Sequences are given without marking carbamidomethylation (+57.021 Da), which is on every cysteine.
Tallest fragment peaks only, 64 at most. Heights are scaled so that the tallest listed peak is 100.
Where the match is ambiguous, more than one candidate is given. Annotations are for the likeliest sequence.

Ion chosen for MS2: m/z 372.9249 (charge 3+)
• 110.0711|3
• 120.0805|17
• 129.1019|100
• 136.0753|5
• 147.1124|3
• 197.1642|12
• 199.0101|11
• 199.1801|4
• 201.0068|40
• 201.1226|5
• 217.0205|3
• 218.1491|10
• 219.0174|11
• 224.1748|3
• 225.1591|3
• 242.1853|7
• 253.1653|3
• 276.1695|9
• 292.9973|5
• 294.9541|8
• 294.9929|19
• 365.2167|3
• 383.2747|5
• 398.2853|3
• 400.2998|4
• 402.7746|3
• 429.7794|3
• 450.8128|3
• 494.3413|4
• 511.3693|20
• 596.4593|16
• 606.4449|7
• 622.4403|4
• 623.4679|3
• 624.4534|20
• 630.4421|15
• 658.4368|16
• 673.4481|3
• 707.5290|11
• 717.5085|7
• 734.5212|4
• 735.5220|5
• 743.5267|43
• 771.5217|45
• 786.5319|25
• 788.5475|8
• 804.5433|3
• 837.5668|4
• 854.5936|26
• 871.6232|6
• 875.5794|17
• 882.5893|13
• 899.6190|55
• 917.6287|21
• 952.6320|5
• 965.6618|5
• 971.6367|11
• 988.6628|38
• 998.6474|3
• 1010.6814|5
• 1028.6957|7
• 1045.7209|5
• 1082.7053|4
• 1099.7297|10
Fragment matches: y2 +KA at 218.15, y3 +F at 365.22, y7 at 875.58, y8 +L at 988.66, b2 +KL at 242.19, b4 +LR at 511.37, b7 +KIF at 899.62, y2-NH3 at 201.12, y7-NH3++ at 429.78, y8-NH3 at 971.64, b2-H2O at 224.17, b2-NH3 at 225.16, b4-NH3 at 494.34, b5-NH3 at 622.44, b6-NH3 at 735.52, b7-NH3 at 882.59, b8-NH3 at 1010.68, a7 at 871.62, LLR internal at 383.27, LRK internal at 398.29, immonium F at 120.08
Proposed peptide: KLLRKIFKA, probability 99%
Mods: none; Theoretical neutral mass: 1115.7543 Da; Mass error: -1.3 ppm; Bonds covered: 5 of 8; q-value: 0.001; From protein: Protein arginine N-methyltransferase 7 (PRMT7, Q9NVM4); Position in protein: 437-445

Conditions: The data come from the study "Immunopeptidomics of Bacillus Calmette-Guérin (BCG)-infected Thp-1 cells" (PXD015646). Recorded for this sample: organism: Homo sapiens infected with Mycobacterium bovis BCG; strain: THP-1; material: macrophage-like cells (PMA-differentiated); treatment: infection with BCG-GFP; extract: HLA class I-bound peptides (W6/32 immunoprecipitation); fraction: pooled odd HPLC fractions. No protease digestion was performed before the peptides were measured. Mass spectrometer used: Orbitrap Fusion Lumos.